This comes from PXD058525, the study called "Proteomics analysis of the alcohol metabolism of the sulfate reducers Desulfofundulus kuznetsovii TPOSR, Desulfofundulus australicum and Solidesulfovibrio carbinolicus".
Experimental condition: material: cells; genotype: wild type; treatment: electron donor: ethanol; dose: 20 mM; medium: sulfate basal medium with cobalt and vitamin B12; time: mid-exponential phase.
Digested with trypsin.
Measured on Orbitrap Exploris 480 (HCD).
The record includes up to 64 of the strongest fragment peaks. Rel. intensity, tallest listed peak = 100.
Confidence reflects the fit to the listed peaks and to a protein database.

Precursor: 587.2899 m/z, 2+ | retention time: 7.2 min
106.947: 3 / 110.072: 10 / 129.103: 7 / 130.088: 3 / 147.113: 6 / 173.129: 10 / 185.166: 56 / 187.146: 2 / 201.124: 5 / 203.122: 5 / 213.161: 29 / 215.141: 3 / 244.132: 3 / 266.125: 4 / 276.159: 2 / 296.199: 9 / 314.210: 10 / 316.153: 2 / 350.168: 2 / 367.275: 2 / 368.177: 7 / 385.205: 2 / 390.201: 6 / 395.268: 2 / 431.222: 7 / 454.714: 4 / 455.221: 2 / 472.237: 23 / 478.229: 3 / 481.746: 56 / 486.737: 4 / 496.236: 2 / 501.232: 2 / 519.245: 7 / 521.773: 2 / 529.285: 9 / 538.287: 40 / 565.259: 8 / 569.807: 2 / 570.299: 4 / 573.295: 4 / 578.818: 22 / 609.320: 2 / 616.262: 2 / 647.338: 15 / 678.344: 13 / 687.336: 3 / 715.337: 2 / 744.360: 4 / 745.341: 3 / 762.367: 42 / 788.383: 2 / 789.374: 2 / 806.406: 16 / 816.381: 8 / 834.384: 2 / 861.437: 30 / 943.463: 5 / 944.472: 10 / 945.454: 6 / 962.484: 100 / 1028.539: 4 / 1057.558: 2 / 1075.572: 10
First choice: MVHQLSSTRD (secure, 99%)
Modified residues: none
Molecular formula: C47H80N16O17S
Monoisotopic mass: 1172.5608 Da
Mass error: +3.8 ppm
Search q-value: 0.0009
Protein match: Acyl-CoA dehydrogenase (C3Y92_01775, A0A4P6HGH3)
Observed mass: 1172.565 Da
Peptide ends: one end was not made by the enzyme
What each peak is: 110.07 immonium H, 203.12 a2, 350.17 b3-H2O, 368.18 b3, 472.24 y8²⁺, 478.23 y4, 496.24 b4, 521.77 y9²⁺, 565.26 y5, 609.32 b5, 678.34 y6, 789.37 y7-NH3, 806.41 y7, 943.46 y8